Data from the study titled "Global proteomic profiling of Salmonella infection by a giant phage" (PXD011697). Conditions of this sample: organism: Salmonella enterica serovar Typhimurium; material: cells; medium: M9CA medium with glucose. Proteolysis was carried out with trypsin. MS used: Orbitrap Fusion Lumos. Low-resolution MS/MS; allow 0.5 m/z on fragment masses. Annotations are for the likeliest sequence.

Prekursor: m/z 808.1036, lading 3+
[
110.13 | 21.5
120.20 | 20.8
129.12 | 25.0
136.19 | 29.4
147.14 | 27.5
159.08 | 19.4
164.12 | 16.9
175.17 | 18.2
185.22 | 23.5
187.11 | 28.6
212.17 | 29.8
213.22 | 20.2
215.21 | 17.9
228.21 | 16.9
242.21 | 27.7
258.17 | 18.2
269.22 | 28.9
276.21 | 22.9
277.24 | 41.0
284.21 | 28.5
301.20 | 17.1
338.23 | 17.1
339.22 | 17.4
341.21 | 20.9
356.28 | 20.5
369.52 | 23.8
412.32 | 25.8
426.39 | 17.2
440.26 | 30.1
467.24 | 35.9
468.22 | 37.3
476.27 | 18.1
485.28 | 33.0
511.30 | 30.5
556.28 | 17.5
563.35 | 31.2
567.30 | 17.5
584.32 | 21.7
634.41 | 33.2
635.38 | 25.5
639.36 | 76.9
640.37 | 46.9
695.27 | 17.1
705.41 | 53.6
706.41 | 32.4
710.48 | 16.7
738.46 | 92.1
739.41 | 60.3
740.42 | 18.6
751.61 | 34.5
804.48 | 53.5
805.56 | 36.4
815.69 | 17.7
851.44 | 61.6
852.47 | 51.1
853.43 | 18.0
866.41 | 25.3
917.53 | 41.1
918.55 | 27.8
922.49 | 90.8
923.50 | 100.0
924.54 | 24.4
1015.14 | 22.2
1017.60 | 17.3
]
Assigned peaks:
110.13 immonium H
129.12 y(1)-H2O
136.19 immonium Y
147.14 y(1)
164.12 b(1)
258.17 y(2)-H2O
276.21 y(2)
277.24 b(2)
412.32 a(3)
426.39 b(7)++
440.26 b(3)
476.27 y(4)
511.30 b(4)
563.35 y(5)
567.30 b(10)++
634.41 y(6)
639.36 b(5) or b(12)++
705.41 y(7)
738.46 b(6)
804.48 y(8)
851.44 b(7)
917.53 y(9)
918.55 y(9) iso1
922.49 b(8)
ID: [Delta:H(2)C(2)]-HIYAQVIAPNGSEVLVAASTVEK (0.80); or none of these (0.20)
Measured neutral mass: 2421.289 Da